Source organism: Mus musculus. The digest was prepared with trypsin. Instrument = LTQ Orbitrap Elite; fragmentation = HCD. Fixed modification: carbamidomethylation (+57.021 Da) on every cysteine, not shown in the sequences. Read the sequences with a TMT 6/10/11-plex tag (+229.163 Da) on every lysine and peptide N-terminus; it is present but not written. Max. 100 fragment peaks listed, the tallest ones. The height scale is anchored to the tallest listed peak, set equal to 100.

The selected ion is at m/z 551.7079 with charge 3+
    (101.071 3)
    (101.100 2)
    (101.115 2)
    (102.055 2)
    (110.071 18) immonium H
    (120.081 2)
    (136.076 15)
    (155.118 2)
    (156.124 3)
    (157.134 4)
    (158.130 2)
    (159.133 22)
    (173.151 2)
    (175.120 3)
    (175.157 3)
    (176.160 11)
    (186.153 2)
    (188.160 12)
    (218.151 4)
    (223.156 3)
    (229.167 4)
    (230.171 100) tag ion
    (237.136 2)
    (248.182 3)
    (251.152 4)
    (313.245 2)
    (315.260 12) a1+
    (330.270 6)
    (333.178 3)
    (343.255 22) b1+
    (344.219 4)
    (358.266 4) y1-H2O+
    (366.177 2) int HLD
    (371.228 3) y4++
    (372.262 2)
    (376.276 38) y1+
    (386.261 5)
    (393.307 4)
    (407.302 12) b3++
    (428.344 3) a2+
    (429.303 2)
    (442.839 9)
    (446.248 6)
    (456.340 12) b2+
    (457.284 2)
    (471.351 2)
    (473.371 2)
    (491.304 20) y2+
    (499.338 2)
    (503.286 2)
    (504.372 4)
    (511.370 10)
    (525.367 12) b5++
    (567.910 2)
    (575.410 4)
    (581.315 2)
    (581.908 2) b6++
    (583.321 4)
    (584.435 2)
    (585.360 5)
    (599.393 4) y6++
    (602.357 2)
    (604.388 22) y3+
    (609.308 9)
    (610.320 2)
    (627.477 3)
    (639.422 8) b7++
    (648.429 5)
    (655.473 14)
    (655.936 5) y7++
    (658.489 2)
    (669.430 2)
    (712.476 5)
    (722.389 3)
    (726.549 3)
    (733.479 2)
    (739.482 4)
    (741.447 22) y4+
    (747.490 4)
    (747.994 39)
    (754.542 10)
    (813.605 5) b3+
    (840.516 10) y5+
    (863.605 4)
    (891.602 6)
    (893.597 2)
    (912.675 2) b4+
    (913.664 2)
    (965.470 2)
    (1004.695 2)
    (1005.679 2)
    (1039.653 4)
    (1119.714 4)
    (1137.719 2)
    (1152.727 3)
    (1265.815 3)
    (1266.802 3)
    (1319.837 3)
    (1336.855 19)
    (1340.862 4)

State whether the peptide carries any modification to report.
No, nothing to report.

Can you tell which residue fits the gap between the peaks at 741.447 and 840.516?
Gap of 99.069 observed, consistent with residue mass 99.068 for valine (V).

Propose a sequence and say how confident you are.
LIKVHLDK, 0.99

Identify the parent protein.
Small ribosomal subunit protein eS7 (Rps7, P62082), residues 153 to 160.

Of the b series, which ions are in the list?
b1, b2, b3, b4, b5, b6 and b7.

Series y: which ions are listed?
y1, y2, y3, y4, y5, y6 and y7.